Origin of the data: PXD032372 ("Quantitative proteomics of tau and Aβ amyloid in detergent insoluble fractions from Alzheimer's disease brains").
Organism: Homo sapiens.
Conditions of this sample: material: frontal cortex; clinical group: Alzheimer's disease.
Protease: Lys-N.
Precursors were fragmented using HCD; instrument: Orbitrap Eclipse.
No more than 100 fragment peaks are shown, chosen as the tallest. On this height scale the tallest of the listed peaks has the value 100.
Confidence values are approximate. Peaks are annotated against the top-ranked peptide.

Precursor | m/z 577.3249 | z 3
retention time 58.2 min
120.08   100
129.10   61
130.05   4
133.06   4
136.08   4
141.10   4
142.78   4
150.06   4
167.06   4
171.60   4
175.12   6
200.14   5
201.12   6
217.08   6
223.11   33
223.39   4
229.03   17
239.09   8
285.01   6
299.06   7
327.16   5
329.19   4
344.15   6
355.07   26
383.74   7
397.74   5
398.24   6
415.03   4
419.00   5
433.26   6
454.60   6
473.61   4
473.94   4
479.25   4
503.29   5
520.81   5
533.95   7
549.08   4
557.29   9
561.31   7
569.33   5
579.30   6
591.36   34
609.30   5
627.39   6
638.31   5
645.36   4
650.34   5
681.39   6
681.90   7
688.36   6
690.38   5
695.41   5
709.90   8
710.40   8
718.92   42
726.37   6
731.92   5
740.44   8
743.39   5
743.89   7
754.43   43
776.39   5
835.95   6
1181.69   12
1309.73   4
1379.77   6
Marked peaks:
y2 +FG: 223.11
b2 +KA: 200.14
b3 +E: 329.19
b11: 1181.69
b11^2: 591.36
b14^2 +PTG: 718.92
b15^2 +A: 754.43
b8-17^2: 433.26
b13-18^2: 681.39
b14-18^2: 709.90
b14-17^2: 710.40
int. PTGA: 327.16
F immonium: 120.08
Top candidate: KAEGKVRLLADPTGAFG (prob. 90%)
PTMs: none; Cleavages seen: 5 of 16; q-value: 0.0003; Species: Homo sapiens; Measured neutral mass: 1728.953 Da; Residues whose order the peaks leave open: K1-A2, G4-D11, P12-G14, F16-G17